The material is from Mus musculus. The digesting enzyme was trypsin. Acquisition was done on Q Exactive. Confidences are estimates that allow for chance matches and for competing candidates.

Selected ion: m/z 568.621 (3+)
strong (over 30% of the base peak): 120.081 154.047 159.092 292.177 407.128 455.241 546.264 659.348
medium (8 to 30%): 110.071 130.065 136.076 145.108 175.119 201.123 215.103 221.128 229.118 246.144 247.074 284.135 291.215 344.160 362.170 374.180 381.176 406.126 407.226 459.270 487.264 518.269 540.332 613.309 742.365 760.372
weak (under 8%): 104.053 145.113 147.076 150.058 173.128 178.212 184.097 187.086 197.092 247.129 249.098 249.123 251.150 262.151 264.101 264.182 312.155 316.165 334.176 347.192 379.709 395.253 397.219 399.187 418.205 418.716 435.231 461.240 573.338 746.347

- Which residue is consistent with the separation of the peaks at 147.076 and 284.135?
  Taking the difference yields 137.059, in agreement with histidine (H), residue mass 137.059.

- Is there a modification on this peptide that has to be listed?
  Yes. Modification entry: an iTRAQ 4-plex tag on the N-terminus.

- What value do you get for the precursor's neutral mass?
  Applying (m/z − 1.00728) × 3 yields 1702.841 Da.

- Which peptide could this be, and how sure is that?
  (itraq4)-ESGQLWLDAYLHQ
Probability: 99%

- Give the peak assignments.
  imm. H at 110.071; imm. Y at 136.076; cleaved tag at 145.108; y1+ at 147.076; imm. W at 159.092; y2+ at 284.135; y5++ at 316.165; y3+ at 397.219; b3+ at 418.205; a4+ at 518.269; b4+ at 546.264; b5+ at 659.348; y6+ at 746.347

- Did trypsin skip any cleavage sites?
  None.

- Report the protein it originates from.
  Acyl-CoA (8-3)-desaturase (Fads1, Q920L1), residues 435 to 447.

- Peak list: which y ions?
  y1, y2, y3, y5 and y6.